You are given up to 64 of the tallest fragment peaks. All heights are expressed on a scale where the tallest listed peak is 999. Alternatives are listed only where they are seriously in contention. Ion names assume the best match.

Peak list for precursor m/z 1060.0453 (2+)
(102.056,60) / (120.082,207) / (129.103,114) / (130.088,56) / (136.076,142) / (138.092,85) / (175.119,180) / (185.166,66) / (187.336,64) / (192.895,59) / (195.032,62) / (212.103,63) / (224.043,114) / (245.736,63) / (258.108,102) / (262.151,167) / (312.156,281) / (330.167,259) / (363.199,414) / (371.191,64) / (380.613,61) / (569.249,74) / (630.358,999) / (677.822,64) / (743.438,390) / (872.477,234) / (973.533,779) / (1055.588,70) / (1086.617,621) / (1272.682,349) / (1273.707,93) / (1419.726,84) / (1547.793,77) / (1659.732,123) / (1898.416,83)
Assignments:
y1 +R 175.12
y2 +S 262.15
y3 +T 363.20
y6 +PAV 630.36
y7 +L 743.44
y8 +E 872.48
y9 +T 973.53
y10 +L 1086.62
y12 +M[+15.9949]W 1419.73
y13 +Q 1547.79
b3 +LSE 330.17
b3-H2O 312.16
internal-EQ 258.11
internal-LEQ 371.19
Imm-E 102.06
Ranked matches:
1. LSELEQM[+15.9949]WLTELPAVTSR | 0.99
Calculated mass: 2118.0667 Da | Precursor error: +4.4 ppm | Share of listed intensity explained: 70% | Cleavages seen: 11 of 17 | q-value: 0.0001 | Source protein: Aminodeoxychorismate synthase component 1 (pabB, P28820) | Residues: 166-183 | Taxon: Bacillus subtilis | Neutral mass: 2118.076 Da | Order not shown by the fragments: L1-E3, L4-E5, M7-W8, P13-V15

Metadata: The sample material stems from Bacillus subtilis subsp. subtilis str. 168. Recorded for this sample: strain: 168. The enzyme used for digestion was trypsin. Spectrometer: Q Exactive.